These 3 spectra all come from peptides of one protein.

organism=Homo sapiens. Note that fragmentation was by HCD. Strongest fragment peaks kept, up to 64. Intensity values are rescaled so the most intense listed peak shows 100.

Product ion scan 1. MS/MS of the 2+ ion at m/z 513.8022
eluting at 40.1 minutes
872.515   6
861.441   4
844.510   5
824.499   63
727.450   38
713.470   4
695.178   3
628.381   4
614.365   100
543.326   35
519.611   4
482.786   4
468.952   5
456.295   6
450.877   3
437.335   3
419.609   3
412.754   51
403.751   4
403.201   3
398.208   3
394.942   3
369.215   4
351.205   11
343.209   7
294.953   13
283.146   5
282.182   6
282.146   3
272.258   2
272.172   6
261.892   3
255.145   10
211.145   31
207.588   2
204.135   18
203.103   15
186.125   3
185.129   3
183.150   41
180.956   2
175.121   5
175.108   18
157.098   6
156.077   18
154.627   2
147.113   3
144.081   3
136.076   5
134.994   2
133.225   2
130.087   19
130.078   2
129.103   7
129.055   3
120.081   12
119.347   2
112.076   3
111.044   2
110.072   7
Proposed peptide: TTPLASLAPR
P(correct): 99%
Labelled peaks: 175.121 -> y1, 272.172 -> y2, 343.209 -> y3, 456.295 -> y4, 543.326 -> y5, 614.365 -> y6, 727.450 -> y7, 824.499 -> y8, 412.754 -> y8(2+), 203.103 -> b2, 255.145 -> y2-17, 403.751 -> y8-18(2+), 282.146 -> b3-18, 175.108 -> a2, 183.150 -> int. PL-28, 185.129 -> int. LA, 211.145 -> int. PL, 282.182 -> int. PLA, 369.215 -> int. PLAS

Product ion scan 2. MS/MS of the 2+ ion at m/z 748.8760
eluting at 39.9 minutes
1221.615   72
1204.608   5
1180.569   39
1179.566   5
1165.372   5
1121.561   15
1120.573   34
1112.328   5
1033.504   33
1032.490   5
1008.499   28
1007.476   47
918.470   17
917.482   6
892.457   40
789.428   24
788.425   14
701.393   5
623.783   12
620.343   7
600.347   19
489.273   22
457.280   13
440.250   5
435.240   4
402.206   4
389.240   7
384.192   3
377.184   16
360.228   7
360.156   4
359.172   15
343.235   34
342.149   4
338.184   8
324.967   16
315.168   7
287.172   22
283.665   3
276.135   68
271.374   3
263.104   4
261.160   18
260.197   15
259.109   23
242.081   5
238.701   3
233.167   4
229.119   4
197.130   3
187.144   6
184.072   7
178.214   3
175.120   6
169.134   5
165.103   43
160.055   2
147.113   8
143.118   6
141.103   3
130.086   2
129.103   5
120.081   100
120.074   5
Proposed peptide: FQTLDGSQYNPVK
P(correct): 99%
Labelled peaks: 147.113 -> y1, 343.235 -> y3, 457.280 -> y4, 620.343 -> y5, 892.457 -> y8, 1007.476 -> y9, 1120.573 -> y10, 1221.615 -> y11, 276.135 -> b2, 377.184 -> b3, 129.103 -> y1-18, 130.086 -> y1-17, 440.250 -> y4-17, 259.109 -> b2-17, 359.172 -> b3-18, 360.156 -> b3-17, 169.134 -> int. PV-28, 197.130 -> int. PV, 229.119 -> int. LD, 120.081 -> imm F

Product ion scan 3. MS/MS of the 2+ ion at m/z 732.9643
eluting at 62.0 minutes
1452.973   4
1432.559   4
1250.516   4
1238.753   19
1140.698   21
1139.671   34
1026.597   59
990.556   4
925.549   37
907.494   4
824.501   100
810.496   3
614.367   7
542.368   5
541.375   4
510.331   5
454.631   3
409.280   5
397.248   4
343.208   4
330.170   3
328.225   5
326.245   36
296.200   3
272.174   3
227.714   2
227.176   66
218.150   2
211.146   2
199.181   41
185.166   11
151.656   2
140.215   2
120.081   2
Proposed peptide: LLVLTTPLASLAPR
P(correct): 99%
Labelled peaks: 272.174 -> y2, 343.208 -> y3, 614.367 -> y6, 824.501 -> y8, 925.549 -> y9, 1026.597 -> y10, 1139.671 -> y11, 1238.753 -> y12, 227.176 -> b2, 326.245 -> b3, 199.181 -> a2, 211.146 -> int. PL

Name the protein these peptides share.
Bifunctional coenzyme A synthase (COASY, Q13057).

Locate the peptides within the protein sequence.
LLVLTTPLASLAPR (8-21), TTPLASLAPR (12-21), FQTLDGSQYNPVK (118-130).

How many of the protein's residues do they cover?
5% coverage, from 27 of 564 residues.